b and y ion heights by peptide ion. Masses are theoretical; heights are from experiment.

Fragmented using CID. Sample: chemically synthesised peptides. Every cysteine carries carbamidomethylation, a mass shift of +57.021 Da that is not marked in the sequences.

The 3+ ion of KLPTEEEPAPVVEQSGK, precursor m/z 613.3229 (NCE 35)
204.134 1 y2
242.186 1 b2
274.637 1 y5 2+
285.168 1 b5 2+
291.166 1 y3
324.172 1 y6 2+
339.239 1 b3
349.690 1 b6 2+
373.706 1 y7 2+
414.211 2 b7 2+
419.225 1 y4
422.232 100 y8 2+
440.287 1 b4
457.751 1 y9 2+
462.737 5 b8 2+
498.256 10 b9 2+
506.277 9 y10 2+
546.782 2 b10 2+
548.267 4 y5
569.329 1 b5
570.798 1 y11 2+
596.316 4 b11 2+
635.320 1 y12 2+
645.851 4 b12 2+
647.336 14 y6
698.372 1 b6
710.372 2 b13 2+
746.404 3 y7
774.401 2 b14 2+
798.891 3 y15 2+
817.917 2 b15 2+
827.415 9 b7
843.457 26 y8
846.428 1 b16 2+
855.433 1 y16 2+
914.494 1 y9
924.467 1 b8
995.504 37 b9
1011.547 1 y10
1140.589 1 y11
1191.626 1 b11
1290.694 1 b12
1419.737 1 b13

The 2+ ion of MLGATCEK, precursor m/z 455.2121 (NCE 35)
147.113 1 y1
245.132 28 b2
269.121 1 y4 2+
276.155 1 y2
302.153 3 b3
333.150 1 y6 2+
373.190 5 b4
389.692 5 y7 2+
436.186 2 y3
474.238 1 b5
537.234 10 y4
608.271 4 y5
634.269 1 b6
665.292 100 y6
763.311 1 b7
778.376 11 y7

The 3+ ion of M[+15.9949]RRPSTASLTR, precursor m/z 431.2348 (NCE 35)
138.587 1 y2 2+
152.576 1 b2 2+
175.119 28 y1
195.129 2 y3 2+
238.645 3 y4 2+
274.164 2 y5 2+
276.167 14 y2
279.152 1 b4 2+
304.144 3 b2
322.668 3 b5 2+
324.687 2 y6 2+
368.203 6 y7 2+
373.192 6 b6 2+
389.251 30 y3
408.711 3 b7 2+
416.730 100 y8 2+
452.227 9 b8 2+
460.245 6 b3
476.283 73 y4
494.780 22 y9 2+
508.769 19 b9 2+
547.320 39 y5
559.293 43 b10 2+
572.831 6 y10 2+
644.330 1 b5
648.367 13 y6
735.400 5 y7
745.377 1 b6
816.414 1 b7
832.452 18 y8
903.447 1 b8
1016.531 1 b9

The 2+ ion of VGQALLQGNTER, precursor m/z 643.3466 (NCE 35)
285.156 10 b3
304.162 4 y2
356.193 10 b4
405.209 9 y3
409.212 2 y7 2+
469.277 29 b5
501.272 1 y9 2+
519.252 12 y4
565.302 27 y10 2+
576.274 96 y5
582.361 39 b6
593.812 8 y11 2+
704.332 87 y6
710.420 36 b7
767.441 7 b8
817.416 100 y7
881.484 5 b9
930.500 37 y8
982.532 4 b10
1001.537 26 y9
1111.574 5 b11
1129.596 1 y10
1186.617 1 y11

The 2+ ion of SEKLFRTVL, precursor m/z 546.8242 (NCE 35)
217.082 11 b2
231.170 2 y2
244.663 1 y4 2+
318.197 1 y5 2+
332.218 1 y3
345.177 7 b3
381.219 7 b6 2+
431.743 4 b7 2+
438.787 99 y7 2+
458.261 40 b4
481.277 78 b8 2+
488.319 18 y4
503.308 4 y8 2+
605.329 7 b5
635.388 100 y5
748.472 90 y6
761.430 10 b6
862.478 4 b7
876.567 17 y7
961.547 4 b8
1005.609 1 y8